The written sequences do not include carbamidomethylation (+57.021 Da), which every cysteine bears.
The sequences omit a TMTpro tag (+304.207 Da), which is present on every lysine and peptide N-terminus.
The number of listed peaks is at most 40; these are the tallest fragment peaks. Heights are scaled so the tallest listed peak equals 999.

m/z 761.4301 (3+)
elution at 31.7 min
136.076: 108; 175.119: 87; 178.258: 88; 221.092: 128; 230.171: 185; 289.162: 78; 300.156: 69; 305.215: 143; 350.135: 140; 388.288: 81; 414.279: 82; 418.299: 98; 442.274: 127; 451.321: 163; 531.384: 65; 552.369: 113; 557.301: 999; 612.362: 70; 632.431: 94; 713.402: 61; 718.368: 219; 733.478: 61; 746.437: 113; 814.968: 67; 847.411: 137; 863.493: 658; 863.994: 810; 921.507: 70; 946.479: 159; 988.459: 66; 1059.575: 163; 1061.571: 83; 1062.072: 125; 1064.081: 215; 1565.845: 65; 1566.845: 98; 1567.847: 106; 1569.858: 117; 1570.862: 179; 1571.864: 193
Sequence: HDPHKLVEGCLVGGR
Conf.: almost certain, 99%
Alternative assignments: none
Formula: C87[13C]14H166N26[15N]4O27S
Calculated monoisotopic mass: 2281.2611 Da
Precursor error: +3.2 ppm
Intensity explained: 56%
Cleavages seen: 10 of 14
Protein's organism: Mus musculus
Observed mass: 2281.268 Da
Order not shown by the fragments: G9-V12
Labelled peaks:
136.076: 108 <unassigned>; 175.119: 87 <y1>; 178.258: 88 <unassigned>; 221.092: 128 <unassigned>; 230.171: 185 <unassigned>; 289.162: 78 <y3>; 300.156: 69 <unassigned>; 305.215: 143 <whole tag>; 350.135: 140 <unassigned>; 388.288: 81 <unassigned>; 414.279: 82 <a1>; 418.299: 98 <unassigned>; 442.274: 127 <b1>; 451.321: 163 <unassigned>; 531.384: 65 <unassigned>; 552.369: 113 <unassigned>; 557.301: 999 <b2>; 612.362: 70 <b5++>; 632.431: 94 <unassigned>; 713.402: 61 <unassigned>; 718.368: 219 <y7>; 733.478: 61 <unassigned>; 746.437: 113 <y11++>; 814.968: 67 <y12++>; 847.411: 137 <y8>; 863.493: 658 <y13++>; 863.994: 810 <y13++ isotope>; 921.507: 70 <unassigned>; 946.479: 159 <y9>; 988.459: 66 <unassigned>; 1059.575: 163 <unassigned>; 1061.571: 83 <unassigned>; 1062.072: 125 <unassigned>; 1064.081: 215 <unassigned>; 1565.845: 65 <unassigned>; 1566.845: 98 <unassigned>; 1567.847: 106 <unassigned>; 1569.858: 117 <unassigned>; 1570.862: 179 <unassigned>; 1571.864: 193 <unassigned>

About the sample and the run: The sample originates from Mus musculus. The sample: material: heart. The protease here was trypsin. Spectra were acquired by HCD fragmentation; the instrument was Orbitrap Fusion Lumos.